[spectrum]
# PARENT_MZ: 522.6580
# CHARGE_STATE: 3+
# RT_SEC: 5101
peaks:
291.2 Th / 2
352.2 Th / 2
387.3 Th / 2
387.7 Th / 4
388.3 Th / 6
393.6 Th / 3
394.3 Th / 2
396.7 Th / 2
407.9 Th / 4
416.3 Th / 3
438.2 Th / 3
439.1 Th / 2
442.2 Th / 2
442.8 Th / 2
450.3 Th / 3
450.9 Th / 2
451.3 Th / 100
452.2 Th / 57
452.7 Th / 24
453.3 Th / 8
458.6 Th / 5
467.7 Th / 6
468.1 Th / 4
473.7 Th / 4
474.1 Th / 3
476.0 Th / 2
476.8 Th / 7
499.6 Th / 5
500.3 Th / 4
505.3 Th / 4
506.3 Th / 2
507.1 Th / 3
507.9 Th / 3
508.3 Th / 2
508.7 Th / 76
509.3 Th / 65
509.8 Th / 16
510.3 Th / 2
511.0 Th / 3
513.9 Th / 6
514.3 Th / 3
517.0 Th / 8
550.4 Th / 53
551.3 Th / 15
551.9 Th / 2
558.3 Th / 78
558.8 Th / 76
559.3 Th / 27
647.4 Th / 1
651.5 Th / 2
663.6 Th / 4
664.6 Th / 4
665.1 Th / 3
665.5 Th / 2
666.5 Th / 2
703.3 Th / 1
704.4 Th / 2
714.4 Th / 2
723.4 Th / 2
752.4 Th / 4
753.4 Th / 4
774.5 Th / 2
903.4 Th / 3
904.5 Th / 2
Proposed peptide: [TMTpro]-MPAVAELVK[TMTpro] (confidence 98%)
Calculated monoisotopic mass: 1564.9508 Da
Mass error: +0.9 ppm
Bonds covered: 3 of 8
Source protein: Chaperone protein DnaK (dnaK, A0ABY3WCL9)
Organism: Streptomyces formicae
Neutral mass: 1564.952 Da
Order not shown by the fragments: M1-E6
Peak identities:
y1: 451.3
b6²⁺: 452.7
a2: 505.3
b7²⁺: 508.7
y2: 550.4
y2 isotope: 551.3
b8²⁺: 558.3
y3: 663.6
b6: 903.4
b6 isotope: 904.5

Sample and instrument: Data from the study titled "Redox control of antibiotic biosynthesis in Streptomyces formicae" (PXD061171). Sample origin: Streptomyces formicae. Experimental condition: material: whole-cell biomass; medium: SFM agar; time: 5 days growth. The enzyme used for digestion was trypsin. The spectra come from Orbitrap Eclipse, and fragmentation was by CID. Fragments were measured at unit resolution, so match them within 0.5 m/z.